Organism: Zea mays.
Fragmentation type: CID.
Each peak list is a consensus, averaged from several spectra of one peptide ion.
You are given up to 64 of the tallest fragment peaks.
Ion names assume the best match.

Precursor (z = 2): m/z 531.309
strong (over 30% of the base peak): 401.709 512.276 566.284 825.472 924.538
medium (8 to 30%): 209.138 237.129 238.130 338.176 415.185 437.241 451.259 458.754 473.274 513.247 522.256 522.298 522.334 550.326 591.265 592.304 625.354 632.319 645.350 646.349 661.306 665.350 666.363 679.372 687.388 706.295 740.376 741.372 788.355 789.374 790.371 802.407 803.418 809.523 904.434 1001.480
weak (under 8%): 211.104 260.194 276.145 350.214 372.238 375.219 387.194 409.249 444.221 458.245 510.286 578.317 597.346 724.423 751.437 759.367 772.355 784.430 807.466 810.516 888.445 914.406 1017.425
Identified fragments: a2 209.14 | b2 237.13 | y2 260.19 | b3 338.18 | VIH internal 350.21 | y3 375.22 | b7++ 401.71 | a4 409.25 | b4 437.24 | TVIH internal 451.26 | b8++ 458.25 | y4 512.28 | p-H2O++ 522.30 | a5 522.33 | b5 550.33 | y5 625.35 | b6 687.39 | y6 724.42 | b7 802.41 | y7-H2O 807.47 | y7 825.47 | y8 924.54
Call: HVTVIHDIK (prob. 99%)
Bond coverage: 8 of 8; Residues whose order the peaks leave open: none